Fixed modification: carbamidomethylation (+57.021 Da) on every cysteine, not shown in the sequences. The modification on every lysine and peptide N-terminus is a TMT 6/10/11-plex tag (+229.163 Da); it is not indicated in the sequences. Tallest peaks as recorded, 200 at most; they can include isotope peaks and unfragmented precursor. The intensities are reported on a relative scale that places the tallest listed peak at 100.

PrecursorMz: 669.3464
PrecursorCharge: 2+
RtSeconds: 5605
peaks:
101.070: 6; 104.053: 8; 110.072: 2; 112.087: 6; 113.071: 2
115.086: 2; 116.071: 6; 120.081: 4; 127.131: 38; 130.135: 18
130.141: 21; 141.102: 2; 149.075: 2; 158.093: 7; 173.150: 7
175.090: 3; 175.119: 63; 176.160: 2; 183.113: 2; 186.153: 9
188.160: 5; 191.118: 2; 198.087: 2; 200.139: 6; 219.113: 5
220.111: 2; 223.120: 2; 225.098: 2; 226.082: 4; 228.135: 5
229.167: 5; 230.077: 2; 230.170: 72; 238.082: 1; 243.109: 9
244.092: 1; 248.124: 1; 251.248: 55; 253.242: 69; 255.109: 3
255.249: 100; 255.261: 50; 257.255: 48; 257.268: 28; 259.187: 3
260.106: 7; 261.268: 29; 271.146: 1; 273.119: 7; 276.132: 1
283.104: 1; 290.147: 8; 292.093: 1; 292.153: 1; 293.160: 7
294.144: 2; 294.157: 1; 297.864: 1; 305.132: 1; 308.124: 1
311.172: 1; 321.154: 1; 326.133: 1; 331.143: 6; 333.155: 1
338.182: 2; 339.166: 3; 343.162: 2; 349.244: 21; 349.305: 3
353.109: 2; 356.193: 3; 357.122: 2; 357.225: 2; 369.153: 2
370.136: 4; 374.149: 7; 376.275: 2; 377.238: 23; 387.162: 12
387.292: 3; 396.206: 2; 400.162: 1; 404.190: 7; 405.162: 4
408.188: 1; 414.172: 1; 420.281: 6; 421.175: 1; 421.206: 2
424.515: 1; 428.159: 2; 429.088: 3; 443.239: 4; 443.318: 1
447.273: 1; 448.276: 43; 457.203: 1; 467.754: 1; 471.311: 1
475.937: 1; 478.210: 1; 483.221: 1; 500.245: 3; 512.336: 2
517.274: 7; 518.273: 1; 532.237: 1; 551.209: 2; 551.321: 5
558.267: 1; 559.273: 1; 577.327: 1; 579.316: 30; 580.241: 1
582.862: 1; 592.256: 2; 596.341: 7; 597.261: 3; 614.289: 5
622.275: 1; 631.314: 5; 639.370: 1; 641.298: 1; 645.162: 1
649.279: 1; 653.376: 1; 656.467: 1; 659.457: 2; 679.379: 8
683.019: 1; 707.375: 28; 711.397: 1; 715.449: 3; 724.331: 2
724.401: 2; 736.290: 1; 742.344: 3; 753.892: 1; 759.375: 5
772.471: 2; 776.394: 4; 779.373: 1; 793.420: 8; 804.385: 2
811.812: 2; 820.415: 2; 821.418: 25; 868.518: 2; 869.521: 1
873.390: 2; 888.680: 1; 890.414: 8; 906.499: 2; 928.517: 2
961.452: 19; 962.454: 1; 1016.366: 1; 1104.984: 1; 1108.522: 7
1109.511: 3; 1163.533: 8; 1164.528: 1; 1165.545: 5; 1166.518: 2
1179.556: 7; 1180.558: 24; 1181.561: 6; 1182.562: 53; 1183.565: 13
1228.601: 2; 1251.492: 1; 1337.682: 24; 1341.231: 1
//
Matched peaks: imm. Q (101.070); imm. M (104.053); imm. R-NH3 (112.087); imm. F (120.081); reporter (127.131); reporter (130.135); reporter (130.141); y1-NH3 (158.093); y1 (175.119); tag ion (230.170); y2-NH3 (273.119); y2 (290.147); int. AMQ (331.143); int. LND (343.162); a1 (349.244); int. QNL (356.193); int. MQN (374.149); b1 (377.238); y3-NH3 (387.162); y3 (404.190); a2 (420.281); b2 (448.276); int. NLND (457.203); y4-NH3 (500.245); y4 (517.274); y4 M+1 (518.273); a3 (551.321); b3 (579.316); y5-NH3 (614.289); y5 (631.314); a4 (679.379); b4 (707.375); y6-NH3 (742.344); y6 (759.375); a5 (793.420); b5-NH3 (804.385); b5 (821.418); y7-NH3 (873.390); y7 (890.414); y8 (961.452); y8 M+1 (962.454); parent (1337.682)
Call: FAMQNLNDR
Posterior probability: 99%
Mods: only the fixed ones | Formula: C54[13C]4H93N16[15N]O17S | Precursor mass error: +1.6 ppm | Matched intensity: 43% | From protein: Keratin 18a, tandem duplicate 1 (A0A3Q2DAG1) | Species: Cyprinodon variegatus | Precursor neutral mass: 1336.678 Da | Stretches of unproven order: none

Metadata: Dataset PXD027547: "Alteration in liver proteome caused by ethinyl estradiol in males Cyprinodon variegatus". Sampled organism(s): Cyprinodon variegatus. Recorded for this sample: run type: fraction series; material: liver; sex: male; TMT mix: 5 ethinyl estradiol 100 ng/L pools and 5 solvent control (DMSO) pools; time: 7 days exposure. Digested with trypsin. For these measurements the instrument was LTQ Orbitrap Elite.